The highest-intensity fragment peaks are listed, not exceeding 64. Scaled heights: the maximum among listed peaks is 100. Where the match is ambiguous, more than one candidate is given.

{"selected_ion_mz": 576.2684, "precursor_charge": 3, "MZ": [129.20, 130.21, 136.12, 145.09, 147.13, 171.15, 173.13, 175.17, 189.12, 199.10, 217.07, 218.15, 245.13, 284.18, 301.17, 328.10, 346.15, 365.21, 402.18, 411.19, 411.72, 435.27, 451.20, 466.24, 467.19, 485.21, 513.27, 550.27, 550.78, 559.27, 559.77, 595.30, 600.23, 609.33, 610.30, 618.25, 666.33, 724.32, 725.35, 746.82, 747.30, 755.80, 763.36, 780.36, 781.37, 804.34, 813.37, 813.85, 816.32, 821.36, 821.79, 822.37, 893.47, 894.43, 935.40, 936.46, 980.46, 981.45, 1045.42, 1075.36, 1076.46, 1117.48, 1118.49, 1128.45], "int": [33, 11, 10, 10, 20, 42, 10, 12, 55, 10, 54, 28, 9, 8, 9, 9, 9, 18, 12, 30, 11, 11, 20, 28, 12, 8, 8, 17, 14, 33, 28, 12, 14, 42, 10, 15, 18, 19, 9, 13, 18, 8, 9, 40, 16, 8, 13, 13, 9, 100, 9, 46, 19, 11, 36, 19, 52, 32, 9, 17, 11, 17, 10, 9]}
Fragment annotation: 147.13: y_1 +K; 218.15: y_2 +A; 365.21: y_3 +F; 466.24: y_4 +T; 595.30: y_5 +E; 666.33: y_6 +A; 780.36: y_7 +N; 893.47: y_8 +I; 980.46: y_9 +S; 1117.48: y_10 +H; 559.27: y_10^2; 813.85: y_14^2; 217.07: b_2 +TD; 346.15: b_3 +E; 747.30: b_6 +TYH; 129.20: y_1-H2O; 763.36: y_7-NH3; 199.10: b_2-H2O; 328.10: b_3-H2O; 816.32: b_7-H2O; 189.12: a_2; 755.80: y_13^2 or b_13^2; 136.12: imm(Y); 781.37: y_7 iso1; 894.43: y_8 iso1; 981.45: y_9 iso1; 1118.49: y_10 iso1
Likeliest peptide: TDETYHSINAETFAK
How sure: 99%
Other contenders: none in contention
Chemical formula: C75H111N19O28
Error: -0.7 ppm
Intensity explained: 46%
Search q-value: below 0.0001
Taxon: Trichodesmium erythraeum
Stretches of unproven order: T4-Y5

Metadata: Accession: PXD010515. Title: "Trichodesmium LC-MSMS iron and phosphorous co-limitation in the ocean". Source species: Trichodesmium erythraeum IMS101. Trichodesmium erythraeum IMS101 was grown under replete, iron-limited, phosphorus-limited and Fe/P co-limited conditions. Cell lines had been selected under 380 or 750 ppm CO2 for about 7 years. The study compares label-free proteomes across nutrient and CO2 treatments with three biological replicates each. Sample details: strain: IMS101. The proteins were cleaved with trypsin. Measurements were performed with Orbitrap Fusion as the instrument. The fragment scans are low resolution (about ±0.5 m/z).